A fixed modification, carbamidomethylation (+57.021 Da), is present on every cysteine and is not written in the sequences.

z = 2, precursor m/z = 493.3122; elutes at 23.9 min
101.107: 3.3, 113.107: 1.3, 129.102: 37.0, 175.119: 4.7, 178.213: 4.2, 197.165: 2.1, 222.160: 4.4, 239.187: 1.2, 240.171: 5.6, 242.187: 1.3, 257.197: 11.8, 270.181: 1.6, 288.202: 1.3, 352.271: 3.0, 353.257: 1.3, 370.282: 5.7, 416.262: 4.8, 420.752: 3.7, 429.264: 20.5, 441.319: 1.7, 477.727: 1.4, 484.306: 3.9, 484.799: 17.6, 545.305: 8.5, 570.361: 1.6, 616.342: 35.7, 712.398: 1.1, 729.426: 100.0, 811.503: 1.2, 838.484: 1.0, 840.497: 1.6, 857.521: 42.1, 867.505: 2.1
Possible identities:
  KKLAEQLR [very high, 99%]
Modified residues: none
Chemical formula: C43H80N14O12
Cleavages seen: 7 of 7
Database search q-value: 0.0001
Protein match: Vitamin D-binding protein (GC, F6WR51)
Position in protein: 436-443
Organism: Macaca mulatta
Peaks accounted for: 101.11 a1 | 175.12 y1 | 239.19 b2-H2O | 240.17 b2-NH3 | 242.19 int. KL | 257.20 b2 | 288.20 y2 | 352.27 b3-H2O | 353.26 b3-NH3 | 370.28 b3 | 416.26 y3 | 420.75 y7-NH3 2+ | 429.26 y7 2+ | 441.32 b4 | 484.31 precursor-H2O 2+ | 484.80 precursor-NH3 2+ | 545.31 y4 | 570.36 b5 | 616.34 y5 | 712.40 y6-NH3 | 729.43 y6 | 811.50 b7 | 840.50 y7-NH3 | 857.52 y7

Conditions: Sample origin: Macaca mulatta. Sample conditions: material: depleted plasma; health: cortical injury of primary motor cortex; time: 14 days after injury (before second infusion). Cleavage enzyme: trypsin. The instrument in this experiment was Orbitrap Fusion Lumos; ions were fragmented by HCD.